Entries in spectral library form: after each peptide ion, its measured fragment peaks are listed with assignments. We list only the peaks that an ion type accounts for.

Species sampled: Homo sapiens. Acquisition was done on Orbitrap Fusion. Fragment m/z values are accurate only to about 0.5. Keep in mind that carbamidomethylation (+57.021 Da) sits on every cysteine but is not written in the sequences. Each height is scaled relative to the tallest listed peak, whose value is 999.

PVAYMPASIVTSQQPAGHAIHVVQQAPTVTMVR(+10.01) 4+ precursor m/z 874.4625
(169.10,484) a2;(197.13,266) b2;(268.14,377) b3;(403.23,178) a4;(431.20,277) b4;(562.20,196) b5
(813.43,627) y7;(814.49,211) y7 13C;(884.43,238) y8;(885.43,126) y8 13C;(912.41,113) b9-18;(978.74,137) y28(3+)
(1003.04,132) y19-17(2+) or y19-18(2+);(1011.70,999) y19(2+);(1130.73,112) y21-18(2+) or b11;(1139.61,125) y21(2+);(1140.54,285) y10;(1141.52,146) y10 13C
(1183.19,169) y22(2+);(1233.79,511) y23(2+);(1239.56,278) y11;(1240.55,187) y11 13C;(1283.34,237) y24(2+);(1338.64,126) y12
(1339.80,150) y25(2+);(1467.44,110) y28(2+);(1475.66,181) y13;(1476.68,134) y13 13C
How sure: secure

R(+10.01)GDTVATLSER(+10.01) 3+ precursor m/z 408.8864
(167.09,261) y1-18;(185.14,693) y1;(296.15,128) y2-18;(321.21,129) b3-18;(339.18,805) b3;(383.18,170) y3-18
(401.19,734) y3;(422.18,223) b4-18;(440.23,999) b4;(441.19,119) b4 13C;(514.27,415) y4;(539.29,446) b5
(540.32,124) b5 13C;(610.30,264) b6;(615.32,444) y5;(686.35,332) y6
How sure: secure